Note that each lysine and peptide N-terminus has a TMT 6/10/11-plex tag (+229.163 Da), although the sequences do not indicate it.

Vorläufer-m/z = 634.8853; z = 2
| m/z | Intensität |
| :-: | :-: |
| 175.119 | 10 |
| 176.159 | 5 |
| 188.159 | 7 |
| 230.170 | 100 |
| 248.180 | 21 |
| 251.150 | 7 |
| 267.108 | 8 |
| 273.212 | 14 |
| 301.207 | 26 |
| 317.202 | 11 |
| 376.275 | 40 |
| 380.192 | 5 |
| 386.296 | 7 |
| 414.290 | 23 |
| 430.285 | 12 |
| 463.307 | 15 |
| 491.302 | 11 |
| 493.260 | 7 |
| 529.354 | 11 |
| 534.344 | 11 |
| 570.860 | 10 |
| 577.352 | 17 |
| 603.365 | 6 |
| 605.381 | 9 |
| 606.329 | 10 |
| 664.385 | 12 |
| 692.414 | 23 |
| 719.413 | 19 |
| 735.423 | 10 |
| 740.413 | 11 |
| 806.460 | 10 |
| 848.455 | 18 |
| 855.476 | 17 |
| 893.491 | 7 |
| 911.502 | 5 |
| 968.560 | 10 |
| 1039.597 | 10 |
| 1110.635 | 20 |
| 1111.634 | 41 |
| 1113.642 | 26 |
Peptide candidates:
1. SLVYSNK - likely
2. SLVYNSK - long shot
Measured neutral mass: 1267.756 Da
Fragment ions for the leading candidate: cleaved tag = 230.170 | b1 = 317.202 | y1 = 376.275 | b2 = 430.285 | b3 = 529.354 | y3 = 577.352 | b4 = 692.414 | y4 = 740.413 | b6 = 893.491

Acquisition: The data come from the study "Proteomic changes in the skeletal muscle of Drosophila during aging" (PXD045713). The origin of the sample is Drosophila melanogaster. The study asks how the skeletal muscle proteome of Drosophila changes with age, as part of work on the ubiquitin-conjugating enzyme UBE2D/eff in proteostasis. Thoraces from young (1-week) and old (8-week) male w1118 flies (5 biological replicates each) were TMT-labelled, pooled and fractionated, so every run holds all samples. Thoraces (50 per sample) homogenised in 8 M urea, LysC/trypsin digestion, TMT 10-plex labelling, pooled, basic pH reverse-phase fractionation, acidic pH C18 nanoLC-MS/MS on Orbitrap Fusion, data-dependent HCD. Conditions of this sample: run type: fraction series; strain: w1118; material: thorax (skeletal muscle), male; mixed conditions: age 1 week and 8 weeks; fraction: 6. Protein digestion was performed with trypsin. Instrument: Orbitrap Fusion, HCD.